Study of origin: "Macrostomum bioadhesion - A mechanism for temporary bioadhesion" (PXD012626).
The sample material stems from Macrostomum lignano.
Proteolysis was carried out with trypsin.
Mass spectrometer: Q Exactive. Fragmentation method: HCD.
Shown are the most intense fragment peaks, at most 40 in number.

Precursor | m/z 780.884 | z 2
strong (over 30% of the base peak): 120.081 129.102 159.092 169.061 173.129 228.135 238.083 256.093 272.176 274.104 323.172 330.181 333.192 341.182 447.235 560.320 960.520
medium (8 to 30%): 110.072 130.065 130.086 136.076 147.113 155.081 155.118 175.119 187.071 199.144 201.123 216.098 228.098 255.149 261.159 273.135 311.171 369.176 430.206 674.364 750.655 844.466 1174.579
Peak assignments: 147.113 (y1 +K), 333.192 (y2 +W), 447.235 (y3 +N), 560.320 (y4 +I), 674.364 (y5 +N), 844.466 (y7 +GL), 1174.579 (y10 +NTD), 187.071 (b2 +EG), 274.104 (b3 +S), 129.102 (y1-18), 130.086 (y1-17), 430.206 (y3-17), 169.061 (b2-18), 256.093 (b3-18), 369.176 (b4-18), 173.129 (internal-SI-28), 201.123 (internal-SI), 216.098 (internal-NT), 228.135 (internal-IN), 159.092 (immonium W)
Match: EGSINTDGLNINWK (secure, 99%)
Modifications: none
Formula: C67H105N19O24
Share of listed intensity explained: 60%
Bond coverage: 9 of 13
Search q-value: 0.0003
Neutral mass: 1559.753 Da